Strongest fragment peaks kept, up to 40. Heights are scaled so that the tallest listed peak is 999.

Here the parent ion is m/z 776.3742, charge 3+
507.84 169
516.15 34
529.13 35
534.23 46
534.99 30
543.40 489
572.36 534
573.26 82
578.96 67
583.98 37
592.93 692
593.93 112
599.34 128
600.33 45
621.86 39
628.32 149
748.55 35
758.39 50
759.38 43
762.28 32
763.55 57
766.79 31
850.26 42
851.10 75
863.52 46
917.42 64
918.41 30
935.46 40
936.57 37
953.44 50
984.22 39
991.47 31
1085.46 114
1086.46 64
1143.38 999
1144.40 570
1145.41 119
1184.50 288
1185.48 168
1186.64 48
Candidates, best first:
#1 RPVSGEYGPAAVPEC[Carbamidomethyl]EPGLGER (90%)
Elemental formula: C99H155N29O34S | Calculated mass: 2326.1012 Da | Mass error: -0.2 ppm | Intensity explained: 77% | Bonds covered: 5 of 21 | Source protein: Family with sequence similarity 169, member A (Fam169a, A0A8I6G2A6) | Location: 278-299 | Protein's organism: Rattus norvegicus | Precursor neutral mass: 2326.101 Da
Fragment matches:
- y6, 628.32
- y8, 917.42
- y10, 1143.38
- y10(2+), 572.36
- y11(2+), 621.86
- b10(2+), 507.84
- b11, 1085.46
- b11(2+), 543.40
- b12, 1184.50
- b12(2+), 592.93
- b16(2+), 850.26
- b11-18(2+), 534.23
- b11 iso1, 1086.46
- y10 iso1, 1144.40
- b12 iso1, 1185.48

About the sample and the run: The analysed material came from Rattus norvegicus. Conditions of this sample: strain: Brown Norway; material: retina. Protein digestion was performed with trypsin. Acquisition was done on LTQ Orbitrap Velos. Fragment masses are of low resolution, good to about 0.5 m/z.